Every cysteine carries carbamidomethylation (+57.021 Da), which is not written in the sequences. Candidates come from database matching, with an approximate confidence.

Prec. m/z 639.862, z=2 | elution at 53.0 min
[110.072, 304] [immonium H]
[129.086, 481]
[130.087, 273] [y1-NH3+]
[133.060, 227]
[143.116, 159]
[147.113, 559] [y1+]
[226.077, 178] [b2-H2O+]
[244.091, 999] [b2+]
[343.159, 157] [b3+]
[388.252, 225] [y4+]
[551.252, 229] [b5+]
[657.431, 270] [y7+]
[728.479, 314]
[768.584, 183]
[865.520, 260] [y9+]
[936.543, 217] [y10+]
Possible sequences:
1. DQVAHAVGIGAIK 0.99
Modified residues: none
Elemental formula: C56H95N17O17
Bonds covered: 7 of 12
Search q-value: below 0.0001
Organism: Streptococcus pneumoniae

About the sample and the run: Organisms in this study: Streptococcus pneumoniae TIGR4 and Streptococcus pneumoniae D39. Conditions of this sample: strain: TIGR4; genotype: wild type; material: cell lysate; extract: size-exclusion fractions 4-5, >10 kDa, SDS-PAGE band. Digestion protease: trypsin. Note that the instrument was Q Exactive HF.